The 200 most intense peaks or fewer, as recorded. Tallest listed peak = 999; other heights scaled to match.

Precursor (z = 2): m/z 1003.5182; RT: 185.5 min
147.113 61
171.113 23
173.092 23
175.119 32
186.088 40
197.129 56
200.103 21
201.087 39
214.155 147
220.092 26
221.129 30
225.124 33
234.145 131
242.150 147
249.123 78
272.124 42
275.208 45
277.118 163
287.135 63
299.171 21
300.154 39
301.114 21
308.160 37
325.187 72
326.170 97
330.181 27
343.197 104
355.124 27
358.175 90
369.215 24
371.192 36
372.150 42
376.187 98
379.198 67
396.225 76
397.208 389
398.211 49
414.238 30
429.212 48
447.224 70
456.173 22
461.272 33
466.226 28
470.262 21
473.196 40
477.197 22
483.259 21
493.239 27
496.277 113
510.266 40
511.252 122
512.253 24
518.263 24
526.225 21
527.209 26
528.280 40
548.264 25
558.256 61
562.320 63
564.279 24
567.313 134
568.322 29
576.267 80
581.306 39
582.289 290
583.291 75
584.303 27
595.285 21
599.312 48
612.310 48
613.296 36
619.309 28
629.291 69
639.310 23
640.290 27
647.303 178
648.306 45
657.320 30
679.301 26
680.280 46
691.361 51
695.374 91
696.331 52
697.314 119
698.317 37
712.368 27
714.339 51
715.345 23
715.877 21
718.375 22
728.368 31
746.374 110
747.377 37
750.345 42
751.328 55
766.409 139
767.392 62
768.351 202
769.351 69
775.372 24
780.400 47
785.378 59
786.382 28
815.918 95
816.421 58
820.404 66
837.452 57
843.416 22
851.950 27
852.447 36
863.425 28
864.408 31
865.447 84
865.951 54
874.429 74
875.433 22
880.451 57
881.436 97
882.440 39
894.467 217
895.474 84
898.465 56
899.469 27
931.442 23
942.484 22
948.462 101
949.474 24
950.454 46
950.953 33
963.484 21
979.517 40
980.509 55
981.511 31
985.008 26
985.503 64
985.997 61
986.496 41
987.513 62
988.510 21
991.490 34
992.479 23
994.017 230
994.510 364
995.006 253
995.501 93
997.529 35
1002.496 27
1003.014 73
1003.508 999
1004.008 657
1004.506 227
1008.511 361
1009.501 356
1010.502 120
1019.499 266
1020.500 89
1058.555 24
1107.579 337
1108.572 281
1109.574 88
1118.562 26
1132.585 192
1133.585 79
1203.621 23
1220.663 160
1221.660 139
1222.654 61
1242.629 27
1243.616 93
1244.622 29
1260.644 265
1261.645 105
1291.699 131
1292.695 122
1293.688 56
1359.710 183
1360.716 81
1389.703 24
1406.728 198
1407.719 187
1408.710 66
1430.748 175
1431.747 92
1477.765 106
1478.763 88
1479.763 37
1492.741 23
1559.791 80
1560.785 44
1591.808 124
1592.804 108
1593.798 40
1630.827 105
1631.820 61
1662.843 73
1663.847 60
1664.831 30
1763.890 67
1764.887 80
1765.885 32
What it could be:
1. EFVAEAVQLAQEETGEKK [90%]
Chemical formula: C87H140N22O32 | Monoisotopic mass: 2005.0004 Da | Error: +10.7 ppm | Bond coverage: 15 of 17 | Residues the ladder does not order: E1-F2, G15-E16
Fragment ions: 147.113 y1, 275.208 y2, 461.272 y4, 562.320 y5, 691.361 y6, 820.404 y7, 948.462 y8, 1019.499 y9, 1132.585 y10, 1260.644 y11, 1359.710 y12, 1430.748 y13, 715.877 y13^2+, 1559.791 y14, 780.400 y14^2+, 1630.827 y15, 815.918 y15^2+, 865.447 y16^2+, 277.118 b2, 376.187 b3, 447.224 b4, 576.267 b5, 647.303 b6, 746.374 b7, 874.429 b8, 987.513 b9, 1058.555 b10, 931.442 y8-NH3, 1242.629 y11-H2O, 1243.616 y11-NH3, 358.175 b3-H2O, 429.212 b4-H2O, 558.256 b5-H2O, 629.291 b6-H2O, 728.368 b7-H2O, 249.123 a2, 619.309 a6, 718.375 a7, 994.510 parent-H2O^2+, 1003.508 parent^2+, 272.124 int AEA, 299.171 int AVQ, 300.154 int VAE, 371.192 int VAEA, 648.306 b6 iso1, 747.377 b7 iso1, 816.421 y15^2+ iso1, 865.951 y16^2+ iso1, 875.433 b8 iso1, 988.510 b9 iso1, 995.006 parent-H2O^2+ iso1, 995.501 parent-H2O^2+ iso2, 1004.008 parent^2+ iso1, 1004.506 parent^2+ iso2, 1020.500 y9 iso1, 1133.585 y10 iso1, 1244.622 y11-NH3 iso1, 1261.645 y11 iso1, 1360.716 y12 iso1, 1431.747 y13 iso1, 1560.785 y14 iso1, 1631.820 y15 iso1

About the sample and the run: Peptides were produced with trypsin as the protease. Fragment spectra were generated by HCD and measured on Q Exactive.